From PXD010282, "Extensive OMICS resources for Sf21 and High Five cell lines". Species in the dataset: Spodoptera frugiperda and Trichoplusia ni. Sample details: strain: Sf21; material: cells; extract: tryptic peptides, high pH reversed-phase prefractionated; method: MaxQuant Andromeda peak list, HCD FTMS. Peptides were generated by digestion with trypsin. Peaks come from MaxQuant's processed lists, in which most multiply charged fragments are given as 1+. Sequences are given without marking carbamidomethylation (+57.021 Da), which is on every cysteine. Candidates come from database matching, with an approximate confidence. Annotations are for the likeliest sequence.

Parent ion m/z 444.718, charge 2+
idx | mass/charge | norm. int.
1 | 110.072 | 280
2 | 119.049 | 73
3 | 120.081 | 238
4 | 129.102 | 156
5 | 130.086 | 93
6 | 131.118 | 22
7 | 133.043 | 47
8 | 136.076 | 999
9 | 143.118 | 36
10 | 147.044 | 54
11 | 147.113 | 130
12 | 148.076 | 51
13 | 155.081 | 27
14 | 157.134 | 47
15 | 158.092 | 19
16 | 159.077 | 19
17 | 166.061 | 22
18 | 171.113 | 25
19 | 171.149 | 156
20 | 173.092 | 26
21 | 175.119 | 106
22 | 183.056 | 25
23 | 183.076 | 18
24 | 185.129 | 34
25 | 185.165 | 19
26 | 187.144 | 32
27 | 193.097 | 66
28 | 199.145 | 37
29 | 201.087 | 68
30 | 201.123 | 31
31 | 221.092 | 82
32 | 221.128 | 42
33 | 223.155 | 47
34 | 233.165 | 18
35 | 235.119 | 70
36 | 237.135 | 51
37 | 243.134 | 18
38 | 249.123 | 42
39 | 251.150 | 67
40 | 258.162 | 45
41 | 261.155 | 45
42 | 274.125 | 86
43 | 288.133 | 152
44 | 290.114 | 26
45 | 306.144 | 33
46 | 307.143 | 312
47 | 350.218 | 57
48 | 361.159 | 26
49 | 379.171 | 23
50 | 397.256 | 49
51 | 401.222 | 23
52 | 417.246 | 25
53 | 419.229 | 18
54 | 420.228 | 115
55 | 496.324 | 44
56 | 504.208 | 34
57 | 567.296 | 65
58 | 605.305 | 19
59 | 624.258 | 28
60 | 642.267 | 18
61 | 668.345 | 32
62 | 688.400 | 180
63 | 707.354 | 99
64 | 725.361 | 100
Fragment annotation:
- F immonium, 120.081
- y1-H2O, 129.102
- y1-NH3, 130.086
- C(cam) immonium, 133.043
- Y immonium, 136.076
- y1, 147.113
- int(GT), 159.077
- a2, 193.097
- b2, 221.092
- int(TF-CO), 221.128
- int(TF), 249.123
- int(GTF-H2O), 288.133
- y2-NH3, 290.114
- int(GTF), 306.144
- y2, 307.143
- int(GTFL), 419.229
- y3, 420.228
- y4, 567.296
- y5, 668.345
- y6-H2O, 707.354
- y6, 725.361
ID: YGTFLCK (prob. 99%)
Molecular formula: C41H61N9O11S
Calculated monoisotopic mass: 887.4211 Da
Backbone bonds with an ion: 6 of 6
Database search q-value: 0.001
Neutral mass: 887.421 Da